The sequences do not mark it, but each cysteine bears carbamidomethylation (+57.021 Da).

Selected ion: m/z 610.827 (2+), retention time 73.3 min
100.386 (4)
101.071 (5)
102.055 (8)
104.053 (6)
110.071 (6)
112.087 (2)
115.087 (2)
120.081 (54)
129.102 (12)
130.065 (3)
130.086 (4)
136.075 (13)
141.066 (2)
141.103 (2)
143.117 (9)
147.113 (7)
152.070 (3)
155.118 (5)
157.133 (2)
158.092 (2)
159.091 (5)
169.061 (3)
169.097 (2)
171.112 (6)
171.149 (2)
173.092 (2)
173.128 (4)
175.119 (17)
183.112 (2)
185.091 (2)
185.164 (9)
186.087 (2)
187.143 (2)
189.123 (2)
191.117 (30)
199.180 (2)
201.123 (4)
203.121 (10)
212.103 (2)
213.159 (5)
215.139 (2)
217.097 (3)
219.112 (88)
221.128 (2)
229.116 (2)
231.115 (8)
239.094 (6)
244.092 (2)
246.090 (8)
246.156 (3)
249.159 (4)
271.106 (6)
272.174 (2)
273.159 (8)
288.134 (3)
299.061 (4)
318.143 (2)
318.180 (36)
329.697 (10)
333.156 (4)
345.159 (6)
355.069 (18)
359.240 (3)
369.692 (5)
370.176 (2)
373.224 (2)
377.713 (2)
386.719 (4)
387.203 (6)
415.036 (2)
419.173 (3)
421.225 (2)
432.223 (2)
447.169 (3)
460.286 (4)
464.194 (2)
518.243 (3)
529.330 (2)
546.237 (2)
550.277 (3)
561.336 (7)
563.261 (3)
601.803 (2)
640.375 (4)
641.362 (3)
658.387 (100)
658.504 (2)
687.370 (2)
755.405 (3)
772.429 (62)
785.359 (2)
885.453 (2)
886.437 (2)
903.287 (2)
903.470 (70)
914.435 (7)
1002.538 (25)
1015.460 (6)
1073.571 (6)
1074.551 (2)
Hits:
* FAVMNPTTIAR (prob. 99%)
Formula: C54H89N15O15S | Calculated monoisotopic mass: 1219.6383 Da | Precursor neutral mass: 1219.639 Da | Order taken from the database: none
Marked peaks: 175.119 = y(1); 246.156 = y(2); 359.240 = y(3); 460.286 = y(4); 561.336 = y(5); 658.387 = y(6); 329.697 = y(6)(2+); 772.429 = y(7); 386.719 = y(7)(2+); 903.470 = y(8); 1002.538 = y(9); 1073.571 = y(10); 219.112 = b(2); 318.180 = b(3); 563.261 = b(5); 158.092 = y(1)-17; 640.375 = y(6)-18; 641.362 = y(6)-17; 755.405 = y(7)-17; 377.713 = y(7)-18(2+); 885.453 = y(8)-18; 886.437 = y(8)-17; 546.237 = b(5)-17; 191.117 = a(2); 143.117 = internal AV-28; 171.112 = internal AV; 187.143 = internal TI-28; 203.121 = internal VM-28; 212.103 = internal NP; 215.139 = internal TI; 231.115 = internal VM; 246.090 = internal MN; 345.159 = internal VMN; 104.053 = imm(M); 112.087 = imm(R-17); 120.081 = imm(F)

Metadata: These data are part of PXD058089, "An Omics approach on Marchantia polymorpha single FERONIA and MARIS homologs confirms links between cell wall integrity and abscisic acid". This one is from Marchantia polymorpha. Enzyme used for proteolysis: trypsin. The fragmentation method was HCD, and the measurements were made on Q Exactive Plus.